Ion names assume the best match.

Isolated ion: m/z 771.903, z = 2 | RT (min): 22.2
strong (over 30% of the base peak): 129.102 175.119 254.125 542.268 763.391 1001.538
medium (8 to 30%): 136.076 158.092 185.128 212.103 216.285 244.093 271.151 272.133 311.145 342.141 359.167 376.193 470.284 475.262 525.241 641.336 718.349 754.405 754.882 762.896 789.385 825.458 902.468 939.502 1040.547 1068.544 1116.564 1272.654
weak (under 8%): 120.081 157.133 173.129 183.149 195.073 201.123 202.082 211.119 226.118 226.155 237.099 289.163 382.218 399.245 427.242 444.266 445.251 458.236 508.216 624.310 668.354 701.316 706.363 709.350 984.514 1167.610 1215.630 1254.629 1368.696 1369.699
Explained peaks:
175.119	y1
289.163	y2
376.193	y3
475.262	y4
718.349	y6
789.385	y7
902.468	y8
1001.538	y9
1116.564	y10
1215.630	y11
1272.654	y12
271.151	b2
427.242	b4
542.268	b5
641.336	b6
825.458	b8
939.502	b9
1068.544	b10
1167.610	b11
1368.696	b13
158.092	y1-NH3
272.133	y2-NH3
359.167	y3-NH3
458.236	y4-NH3
701.316	y6-NH3
984.514	y9-NH3
706.363	y13-NH3^2
254.125	b2-NH3
311.145	b3-NH3
525.241	b5-NH3
624.310	b6-NH3
399.245	a4
1040.547	a10
762.896	precursor-H2O^2
763.391	precursor-NH3^2
157.133	int. IA-CO
185.128	int. IA
202.082	int. SN
244.093	int. NE
1369.699	b13 M+1
Proposed peptide: NRGVDVIANEVSNR 99%
Formula: C62H107N23O23
Matched intensity: 77%
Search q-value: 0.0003
Precursor neutral mass: 1541.791 Da

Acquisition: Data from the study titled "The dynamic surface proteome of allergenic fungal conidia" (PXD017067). Recorded for this sample: organism: Alternaria alternata; material: resting conidia. The proteins underwent trypsin digestion. The instrument used was Q Exactive.